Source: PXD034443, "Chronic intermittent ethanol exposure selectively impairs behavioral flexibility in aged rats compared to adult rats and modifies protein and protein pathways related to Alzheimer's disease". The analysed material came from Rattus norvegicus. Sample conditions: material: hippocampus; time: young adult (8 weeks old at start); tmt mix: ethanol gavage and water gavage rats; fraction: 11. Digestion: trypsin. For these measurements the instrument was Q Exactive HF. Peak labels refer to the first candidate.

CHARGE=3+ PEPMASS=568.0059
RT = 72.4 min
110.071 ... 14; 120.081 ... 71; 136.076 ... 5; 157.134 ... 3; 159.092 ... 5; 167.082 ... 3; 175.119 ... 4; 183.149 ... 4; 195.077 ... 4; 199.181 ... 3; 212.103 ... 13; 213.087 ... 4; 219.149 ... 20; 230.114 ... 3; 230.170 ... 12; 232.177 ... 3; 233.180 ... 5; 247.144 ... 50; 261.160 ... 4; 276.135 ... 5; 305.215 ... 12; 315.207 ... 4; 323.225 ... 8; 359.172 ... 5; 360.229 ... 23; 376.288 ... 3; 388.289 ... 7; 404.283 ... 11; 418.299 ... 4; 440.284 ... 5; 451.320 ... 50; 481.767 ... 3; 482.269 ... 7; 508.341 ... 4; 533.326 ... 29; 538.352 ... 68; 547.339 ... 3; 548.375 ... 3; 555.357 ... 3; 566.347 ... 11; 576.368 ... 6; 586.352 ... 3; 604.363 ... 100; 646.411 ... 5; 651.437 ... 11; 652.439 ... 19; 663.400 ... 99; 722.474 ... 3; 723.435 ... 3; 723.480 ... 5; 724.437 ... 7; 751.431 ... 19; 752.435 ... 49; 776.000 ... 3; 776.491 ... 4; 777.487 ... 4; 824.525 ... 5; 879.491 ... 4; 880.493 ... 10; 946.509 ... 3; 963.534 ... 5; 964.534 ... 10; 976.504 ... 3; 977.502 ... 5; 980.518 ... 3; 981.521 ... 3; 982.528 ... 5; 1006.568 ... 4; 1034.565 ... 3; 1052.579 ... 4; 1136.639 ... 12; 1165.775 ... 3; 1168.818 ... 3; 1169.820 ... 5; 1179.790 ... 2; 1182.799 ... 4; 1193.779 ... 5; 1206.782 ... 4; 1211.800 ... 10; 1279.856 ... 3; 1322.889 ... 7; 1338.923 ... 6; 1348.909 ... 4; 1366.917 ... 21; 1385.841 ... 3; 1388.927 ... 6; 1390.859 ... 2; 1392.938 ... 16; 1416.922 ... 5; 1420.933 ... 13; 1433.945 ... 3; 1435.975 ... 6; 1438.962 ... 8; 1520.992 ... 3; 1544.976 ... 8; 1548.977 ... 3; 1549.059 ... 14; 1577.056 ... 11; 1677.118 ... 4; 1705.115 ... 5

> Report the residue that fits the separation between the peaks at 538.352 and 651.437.
A residue mass of 113.084, that of leucine or isoleucine (L/I), matches the observed gap of 113.085.

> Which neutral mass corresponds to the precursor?
That works out to 1700.996 Da: (m/z − 1.00728) × 3.

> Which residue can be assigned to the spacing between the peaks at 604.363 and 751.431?
Gap of 147.068 observed, consistent with residue mass 147.068 for phenylalanine (F).

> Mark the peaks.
[(451.320, "y_1"), (538.352, "y_2"), (651.437, "y_3"), (722.474, "y_4"), (404.283, "b_1"), (533.326, "b_2"), (604.363, "b_3"), (751.431, "b_4"), (879.491, "b_5"), (586.352, "b_3-H2O"), (376.288, "a_1"), (576.368, "a_3"), (723.435, "a_4"), (120.081, "immonium F"), (305.215, "cleaved tag")]

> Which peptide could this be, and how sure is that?
[TMTpro]-VEAFQTAISK[TMTpro]
ID confidence: firm

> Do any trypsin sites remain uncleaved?
Count: 0.

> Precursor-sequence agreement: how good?
The m/z calculates to 568.0059, so the error is 0.0 ppm.

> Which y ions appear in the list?
y1, y2, y3 and y4.